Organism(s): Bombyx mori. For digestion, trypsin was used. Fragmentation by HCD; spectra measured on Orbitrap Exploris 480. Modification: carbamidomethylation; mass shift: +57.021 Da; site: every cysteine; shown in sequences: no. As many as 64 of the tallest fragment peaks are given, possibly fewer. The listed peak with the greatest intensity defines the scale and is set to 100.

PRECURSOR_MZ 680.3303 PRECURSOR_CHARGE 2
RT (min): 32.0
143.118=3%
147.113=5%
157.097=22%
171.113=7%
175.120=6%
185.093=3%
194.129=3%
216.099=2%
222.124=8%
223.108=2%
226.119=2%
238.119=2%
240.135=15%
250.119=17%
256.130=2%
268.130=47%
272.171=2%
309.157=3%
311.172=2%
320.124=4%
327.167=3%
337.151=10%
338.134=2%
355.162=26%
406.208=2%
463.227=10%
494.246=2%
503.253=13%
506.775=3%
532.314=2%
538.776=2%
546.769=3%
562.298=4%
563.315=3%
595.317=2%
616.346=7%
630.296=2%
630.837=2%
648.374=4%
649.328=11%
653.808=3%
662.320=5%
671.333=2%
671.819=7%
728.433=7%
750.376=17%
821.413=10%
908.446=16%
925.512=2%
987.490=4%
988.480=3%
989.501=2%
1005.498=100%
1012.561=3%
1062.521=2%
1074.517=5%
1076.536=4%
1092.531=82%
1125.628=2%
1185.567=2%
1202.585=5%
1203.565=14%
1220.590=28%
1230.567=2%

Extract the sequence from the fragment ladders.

The precursor, m/z 680.3303 with charge state 2+, has neutral mass 1358.646 Da.

Reading from the C-terminal end, the y series starts at water plus a proton (19.018):
y1 175.120: +156.102 = R
y? 406.208: +231.088 = residues left unassigned
y? 463.227: +57.019 = G
y? 562.298: +99.071 = V
y? 649.328: +87.030 = S
y? 750.376: +101.048 = T
y? 821.413: +71.037 = A
y? 908.446: +87.033 = S
y? 1005.498: +97.052 = P
y? 1092.531: +87.033 = S
y? 1220.590: +128.059 = Q
Remainder from the last y ion to MH+: 139.06 = P with the terminal +42.01

b-ion series, N-terminus onward, starting at 1.007 (a proton):
b? 268.130: +267.123 = residues left unassigned
b? 355.162: +87.032 = S

Result: [+42.0106]-PQSPSATSVG[231.088]R, incomplete where a mass is shown.

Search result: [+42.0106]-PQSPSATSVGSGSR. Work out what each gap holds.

The gap of 231.088 is SGS, calculated 231.086.
Its calculated mass is 1358.643 Da, and the precursor gives 1358.646.

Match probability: 99%
Peak identities: 1005.498 [y(11)], 1092.531 [y(12)], 268.130 [b(2)], 1220.590 [y(13)], 355.162 [b(3)], 157.097 [internal VG], 250.119 [b(2)-18], 750.376 [y(8)], 908.446 [y(10)], 240.135 [a(2)], 1203.565 [y(13)-17], 503.253 [y(11)^2+], 649.328 [y(7)], 337.151 [b(3)-18], 463.227 [y(5)], 821.413 [y(9)], 671.819 [prec-17^2+], 175.120 [y(1)], 1074.517 [y(12)-18], 1202.585 [y(13)-18], 562.298 [y(6)], 987.490 [y(11)-18], 185.093 [internal SP], 988.480 [y(11)-17], 327.167 [a(3)], 546.769 [y(12)^2+], 406.208 [y(4)], 494.246 [y(11)-18^2+], 338.134 [b(3)-17], 216.099 [internal QS], 238.119 [internal PSA-18], 256.130 [internal PSA]